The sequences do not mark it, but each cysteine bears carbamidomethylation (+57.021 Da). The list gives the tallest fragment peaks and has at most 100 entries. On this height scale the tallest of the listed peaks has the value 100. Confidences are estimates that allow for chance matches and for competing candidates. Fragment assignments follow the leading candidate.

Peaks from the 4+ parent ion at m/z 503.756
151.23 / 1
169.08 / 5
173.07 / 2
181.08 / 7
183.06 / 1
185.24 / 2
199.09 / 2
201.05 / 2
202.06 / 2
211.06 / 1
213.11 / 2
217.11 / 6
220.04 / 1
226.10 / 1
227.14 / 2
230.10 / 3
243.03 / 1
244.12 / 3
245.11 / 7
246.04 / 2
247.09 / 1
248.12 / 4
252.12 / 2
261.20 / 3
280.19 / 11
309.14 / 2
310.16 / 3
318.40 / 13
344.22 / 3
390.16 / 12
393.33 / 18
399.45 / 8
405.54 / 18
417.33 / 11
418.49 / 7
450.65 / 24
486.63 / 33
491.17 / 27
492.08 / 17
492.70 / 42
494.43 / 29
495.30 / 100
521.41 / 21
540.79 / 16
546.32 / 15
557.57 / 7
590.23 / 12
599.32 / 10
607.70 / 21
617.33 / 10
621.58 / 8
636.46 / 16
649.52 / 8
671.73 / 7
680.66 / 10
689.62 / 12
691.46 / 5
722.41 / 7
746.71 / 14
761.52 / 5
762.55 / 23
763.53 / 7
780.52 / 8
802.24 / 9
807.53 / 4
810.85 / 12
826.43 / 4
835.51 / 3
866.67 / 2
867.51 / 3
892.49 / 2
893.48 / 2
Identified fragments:
181.08	y1+
280.19	y2+
393.33	y3+
521.41	y4+
636.46	y5+
680.66	y11++
492.70	b8++
607.70	b10++
405.54	b10+++
746.71	b12++
810.85	b13++
540.79	b13+++
244.12	b2-H2O+
762.55	a6+
Proposed sequence: K(+4.03)EPFFHGHDNYDQLVR(+6.02)
Match probability: 0.99
Mods: a SILAC label on K1 and a heavy SILAC label on R16; Molecular formula: C85[13C]6H124[2H]4N26O26; Monoisotopic mass: 2010.9945 Da; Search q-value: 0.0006; Source protein: Casein kinase II subunit alpha (CSNK2A1, P68400); Residues: 229-244; Protein's organism: Homo sapiens; Neutral mass: 2010.995 Da

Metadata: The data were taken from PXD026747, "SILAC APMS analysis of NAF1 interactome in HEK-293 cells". organism=Homo sapiens. Sample conditions: strain: Flp-In T-REx 293; material: cells; time: 3 h induction. The protease here was trypsin. What were the spectra measured on? LTQ Orbitrap Elite. Expect fragment mass errors of up to 0.5 m/z.